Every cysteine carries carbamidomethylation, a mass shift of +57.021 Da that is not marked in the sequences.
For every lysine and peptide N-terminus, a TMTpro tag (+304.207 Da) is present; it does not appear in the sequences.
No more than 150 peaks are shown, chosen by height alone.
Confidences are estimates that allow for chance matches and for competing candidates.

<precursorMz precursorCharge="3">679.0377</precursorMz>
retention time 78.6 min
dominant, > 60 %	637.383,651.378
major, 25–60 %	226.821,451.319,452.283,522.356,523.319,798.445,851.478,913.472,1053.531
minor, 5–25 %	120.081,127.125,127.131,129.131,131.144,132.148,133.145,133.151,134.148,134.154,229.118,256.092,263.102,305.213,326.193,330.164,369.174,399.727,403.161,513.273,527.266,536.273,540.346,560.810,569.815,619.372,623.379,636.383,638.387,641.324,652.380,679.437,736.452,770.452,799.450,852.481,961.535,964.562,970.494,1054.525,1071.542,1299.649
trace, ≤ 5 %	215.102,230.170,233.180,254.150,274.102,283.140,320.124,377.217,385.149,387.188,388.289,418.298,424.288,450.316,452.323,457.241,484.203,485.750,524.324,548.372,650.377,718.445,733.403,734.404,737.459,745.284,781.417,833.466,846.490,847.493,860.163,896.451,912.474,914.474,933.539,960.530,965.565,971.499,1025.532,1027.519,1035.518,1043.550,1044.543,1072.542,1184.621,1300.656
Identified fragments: [(451.319, "y1"), (522.356, "y2"), (637.383, "y3"), (736.452, "y4"), (851.478, "y5"), (964.562, "y6"), (452.283, "b1"), (523.319, "b2"), (651.378, "b3"), (798.445, "b4"), (913.472, "b5"), (970.494, "b6"), (1071.542, "b7"), (1184.621, "b8"), (1299.649, "b9"), (619.372, "y3-H2O"), (718.445, "y4-H2O"), (833.466, "y5-H2O"), (781.417, "b4-NH3"), (896.451, "b5-NH3"), (1053.531, "b7-H2O"), (424.288, "a1"), (623.379, "a3"), (770.452, "a4"), (1043.550, "a7"), (215.102, "DV internal"), (229.118, "LD internal"), (256.092, "DGT-H2O internal"), (263.102, "FD internal"), (274.102, "DGT internal"), (320.124, "FDG internal"), (330.164, "TLD internal"), (387.188, "DGTL internal"), (120.081, "immonium F"), (305.213, "tag ion"), (127.125, "tag reporter"), (127.131, "tag reporter"), (129.131, "tag reporter"), (131.144, "tag reporter"), (132.148, "tag reporter"), (133.145, "tag reporter"), (133.151, "tag reporter"), (134.148, "tag reporter"), (134.154, "tag reporter"), (452.323, "y1+i"), (524.324, "b2+i"), (638.387, "y3+i"), (652.380, "b3+i"), (737.459, "y4+i"), (799.450, "b4+i"), (852.481, "y5+i"), (914.474, "b5+i"), (965.565, "y6+i"), (971.499, "b6+i"), (1054.525, "b7-H2O+i"), (1072.542, "b7+i"), (1300.656, "b9+i")]
Top hit: FAQFDGTLDVDAK - secure, 99%
Calculated mass: 2034.0919 Da | Precursor error: -0.3 ppm | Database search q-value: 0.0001 | Protein's organism: Bdellovibrio bacteriovorus

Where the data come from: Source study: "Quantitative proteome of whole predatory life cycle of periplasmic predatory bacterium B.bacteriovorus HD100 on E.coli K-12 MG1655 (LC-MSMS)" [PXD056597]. The biological material was derived from Bdellovibrio bacteriovorus HD100. Sample conditions: strain: HD100 and K-12 MG1655; material: cell pellet; genotype: wild type; medium: Ca/HEPES buffer. Digestion enzyme: trypsin. Mass spectrometer used: Orbitrap Fusion Lumos.